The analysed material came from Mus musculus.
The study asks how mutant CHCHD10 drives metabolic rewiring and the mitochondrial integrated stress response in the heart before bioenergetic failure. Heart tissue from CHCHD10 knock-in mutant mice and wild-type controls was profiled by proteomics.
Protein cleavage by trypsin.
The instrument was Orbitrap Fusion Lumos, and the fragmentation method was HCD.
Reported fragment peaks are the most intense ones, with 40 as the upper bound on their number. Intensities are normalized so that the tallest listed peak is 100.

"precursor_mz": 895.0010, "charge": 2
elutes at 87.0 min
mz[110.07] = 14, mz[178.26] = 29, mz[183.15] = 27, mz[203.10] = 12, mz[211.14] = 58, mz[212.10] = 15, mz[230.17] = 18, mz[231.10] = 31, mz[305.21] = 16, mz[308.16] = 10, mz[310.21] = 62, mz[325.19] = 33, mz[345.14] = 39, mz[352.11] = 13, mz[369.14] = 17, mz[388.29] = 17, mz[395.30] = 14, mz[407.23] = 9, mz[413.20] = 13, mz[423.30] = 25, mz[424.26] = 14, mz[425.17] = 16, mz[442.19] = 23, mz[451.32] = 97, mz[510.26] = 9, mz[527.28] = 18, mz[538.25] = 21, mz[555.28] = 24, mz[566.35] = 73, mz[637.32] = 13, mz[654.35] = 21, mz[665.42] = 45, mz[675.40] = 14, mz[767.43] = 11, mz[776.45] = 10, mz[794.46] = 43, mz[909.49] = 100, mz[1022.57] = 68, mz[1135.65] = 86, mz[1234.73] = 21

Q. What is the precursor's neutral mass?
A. 1787.987 Da, calculated as (m/z − 1.00728) × 2.

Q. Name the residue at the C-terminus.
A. K = lysine.

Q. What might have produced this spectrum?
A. TENPLVLIDEVDK[TMTpro]
Probability: 99%

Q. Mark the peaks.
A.
ion	m/z
y1+ +K[TMTpro]	451.32
y2+ +D	566.35
y3+ +V	665.42
y4+ +E	794.46
y5+ +D	909.49
y6+ +I	1022.57
y7+ +L	1135.65
y8+ +V	1234.73
b2+ +TE	231.10
b3+ +N	345.14
b4+ +P	442.19
b5+ +L	555.28
b6+ +V	654.35
b7+ +L	767.43
y4-H2O+	776.45
b4-NH3+	425.17
b5-NH3+	538.25
b6-NH3+	637.32
a2+	203.10
a5+	527.28
PL-CO internal	183.15
PL internal	211.14
NP internal	212.10
PLV internal	310.21
NPL internal	325.19
PLVL internal	423.30
NPLV internal	424.26
tag ion	305.21

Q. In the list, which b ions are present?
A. b2, b3, b4, b5, b6 and b7.

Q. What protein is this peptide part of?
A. Lon protease homolog, mitochondrial (Lonp1, Q8CGK3), residues 571 to 583.

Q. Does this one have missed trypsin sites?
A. No.